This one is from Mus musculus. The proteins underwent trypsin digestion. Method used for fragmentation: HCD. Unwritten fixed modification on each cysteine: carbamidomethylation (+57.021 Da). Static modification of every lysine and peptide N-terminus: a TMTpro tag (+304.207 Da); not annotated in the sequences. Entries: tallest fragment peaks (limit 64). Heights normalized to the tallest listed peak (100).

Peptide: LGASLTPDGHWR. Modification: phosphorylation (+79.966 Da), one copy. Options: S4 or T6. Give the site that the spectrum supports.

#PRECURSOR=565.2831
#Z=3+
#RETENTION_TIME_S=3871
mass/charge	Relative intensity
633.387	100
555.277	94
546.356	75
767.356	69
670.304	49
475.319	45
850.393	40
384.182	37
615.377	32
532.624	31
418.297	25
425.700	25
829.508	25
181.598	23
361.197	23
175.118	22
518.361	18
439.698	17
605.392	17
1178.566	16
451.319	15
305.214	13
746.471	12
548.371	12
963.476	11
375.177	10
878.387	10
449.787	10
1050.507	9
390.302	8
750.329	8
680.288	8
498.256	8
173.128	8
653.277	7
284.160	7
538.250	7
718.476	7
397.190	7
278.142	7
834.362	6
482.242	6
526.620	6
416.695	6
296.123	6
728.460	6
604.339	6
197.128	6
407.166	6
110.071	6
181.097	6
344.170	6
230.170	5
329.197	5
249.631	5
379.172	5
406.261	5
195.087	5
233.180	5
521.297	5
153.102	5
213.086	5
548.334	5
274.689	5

The assignment to T6 agrees with b4 at 633.387 and b5 at 746.471, while the assignment to S4 does not. Modified at T6: LGASLT[Phospho]PDGHWR.

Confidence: very strong
Labelled peaks: 633.387 b4, 555.277 y4, 546.356 b3, 767.356 y6, 670.304 y5, 475.319 b2, 850.393 y7-H3PO4, 384.182 y6++, 615.377 b4-H2O, 532.624 prec-H3PO4+++, 418.297 b1, 425.700 y7-H3PO4++, 829.508 b6-H3PO4, 361.197 y2, 175.118 y1, 518.361 a3, 605.392 a4, 1178.566 b9-H2O, 305.214 intact tag, 746.471 b5, 963.476 y8-H3PO4, 375.177 y6-H2O++, 1050.507 y9-H3PO4, 390.302 a1, 750.329 y6-NH3, 498.256 y3, 653.277 y5-NH3, 538.250 y4-NH3, 718.476 a5, 278.142 y4++, 482.242 y8-H3PO4++, 728.460 b5-H2O, 407.166 int. PDGH, 110.071 immonium H, 344.170 y2-NH3, 249.631 y3++, 195.087 int. GH, 213.086 int. PD